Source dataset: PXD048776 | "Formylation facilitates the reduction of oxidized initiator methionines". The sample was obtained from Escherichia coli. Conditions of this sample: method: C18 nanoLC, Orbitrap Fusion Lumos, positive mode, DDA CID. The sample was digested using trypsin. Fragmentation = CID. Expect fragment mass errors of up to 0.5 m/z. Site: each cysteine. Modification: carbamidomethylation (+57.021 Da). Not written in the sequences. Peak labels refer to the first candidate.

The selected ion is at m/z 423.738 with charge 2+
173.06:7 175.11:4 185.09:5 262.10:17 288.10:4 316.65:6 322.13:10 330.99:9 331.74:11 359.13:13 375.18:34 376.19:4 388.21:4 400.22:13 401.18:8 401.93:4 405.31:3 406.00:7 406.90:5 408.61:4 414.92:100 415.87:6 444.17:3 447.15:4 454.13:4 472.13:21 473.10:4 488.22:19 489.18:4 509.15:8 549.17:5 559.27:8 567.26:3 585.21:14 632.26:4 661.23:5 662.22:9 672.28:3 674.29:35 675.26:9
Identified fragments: b2 173.06 | y1 175.11 | y2 262.10 | b3 288.10 | b4 359.13 | y3 375.18 | y3 13C 376.19 | y7 2+ 388.21 | parent-H2O 2+ 414.92 | a5 444.17 | b5-H2O 454.13 | b5 472.13 | b5 13C 473.10 | y4 488.22 | y4 13C 489.18 | y5 559.27 | b6-H2O 567.26 | b6 585.21 | b7 672.28 | y6 674.29 | y6 13C 675.26
Proposed peptide: ATDAILSR
Chance of being right: 0.99
Formula: C35H63N11O13
Calculated mass: 845.4607 Da
Share of listed intensity explained: 71%
Protein: Putative oxidoreductase YgfK (ygfK, Q8XD75)
Protein positions: 843-850
Organism: Escherichia coli
Neutral mass: 845.461 Da
Order taken from the database: none